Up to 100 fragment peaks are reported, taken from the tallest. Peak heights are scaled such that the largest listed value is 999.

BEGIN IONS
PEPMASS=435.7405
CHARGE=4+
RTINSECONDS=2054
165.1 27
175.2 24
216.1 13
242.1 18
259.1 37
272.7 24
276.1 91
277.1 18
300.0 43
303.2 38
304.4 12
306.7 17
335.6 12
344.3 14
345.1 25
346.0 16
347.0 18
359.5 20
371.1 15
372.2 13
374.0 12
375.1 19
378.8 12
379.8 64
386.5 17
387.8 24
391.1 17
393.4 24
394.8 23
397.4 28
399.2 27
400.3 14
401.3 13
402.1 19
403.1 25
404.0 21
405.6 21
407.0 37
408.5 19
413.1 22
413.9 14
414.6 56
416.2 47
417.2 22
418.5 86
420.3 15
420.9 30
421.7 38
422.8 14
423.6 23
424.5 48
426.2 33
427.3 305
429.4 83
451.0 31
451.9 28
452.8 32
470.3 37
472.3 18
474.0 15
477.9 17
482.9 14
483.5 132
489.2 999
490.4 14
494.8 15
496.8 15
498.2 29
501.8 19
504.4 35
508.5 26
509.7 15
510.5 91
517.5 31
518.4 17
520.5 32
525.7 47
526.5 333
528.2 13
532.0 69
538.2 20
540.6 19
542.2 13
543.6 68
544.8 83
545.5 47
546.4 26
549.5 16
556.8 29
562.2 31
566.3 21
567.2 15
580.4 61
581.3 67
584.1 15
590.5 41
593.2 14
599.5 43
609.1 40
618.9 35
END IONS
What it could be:
* FQGGNNAGHTLVIGARK (99%)
Elemental formula: C75H122N26O22 | Error: +5.8 ppm | Matched intensity: 34% | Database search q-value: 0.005 | Observed mass: 1738.933 Da
Labelled peaks: y15^3 at 489.2 | y10^2 at 526.5 | b2 at 276.1 | y8^2 at 429.4 | y2 at 303.2

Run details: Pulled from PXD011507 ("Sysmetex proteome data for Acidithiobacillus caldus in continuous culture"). The biological material was derived from Acidithiobacillus caldus. Recorded for this sample: strain: DSM 8584; genome: GCF_000175575.2; setting: axenic continuous culture, 38 °C; medium: Mackintosh basal salt medium with 5 mM potassium tetrathionate, pH 2.0. Cleaved with trypsin. These are CID spectra acquired on LTQ Orbitrap Elite. Low-resolution MS/MS; allow 0.5 m/z on fragment masses.